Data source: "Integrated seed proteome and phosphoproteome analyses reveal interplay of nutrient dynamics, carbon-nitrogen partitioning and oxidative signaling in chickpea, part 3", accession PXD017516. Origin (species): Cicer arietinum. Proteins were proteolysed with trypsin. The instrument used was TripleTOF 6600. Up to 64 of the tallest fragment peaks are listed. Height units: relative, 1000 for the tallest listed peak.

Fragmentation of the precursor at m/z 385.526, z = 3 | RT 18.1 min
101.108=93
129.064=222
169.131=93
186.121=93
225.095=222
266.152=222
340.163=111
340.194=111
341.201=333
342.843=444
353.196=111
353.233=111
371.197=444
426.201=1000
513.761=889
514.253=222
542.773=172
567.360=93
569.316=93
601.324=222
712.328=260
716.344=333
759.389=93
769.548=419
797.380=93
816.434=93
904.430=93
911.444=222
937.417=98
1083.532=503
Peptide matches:
- AGPNVDMVSHK (98%)
Mods: none; Formula: C48H79N15O16S; Theoretical neutral mass: 1153.5550 Da; Share of listed intensity explained: 61%; Backbone bonds with an ion: 6 of 10; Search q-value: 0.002; Protein: protein-serine/threonine phosphatase (LOC101502365, A0A1S2YD66); Position in protein: 56-66; Organism: Cicer arietinum
Ions assigned: 426.20 -> int PNVD | 513.76 -> y_9²⁺ | 1083.53 -> y_10 | 342.84 -> y_9³⁺ | 371.20 -> y_3 | 716.34 -> y_6 | 129.06 -> b_2 | 601.32 -> y_5 | 911.44 -> y_8-H2O | 340.16 -> b_4 | 353.20 -> y_3-H2O | 101.11 -> immonium K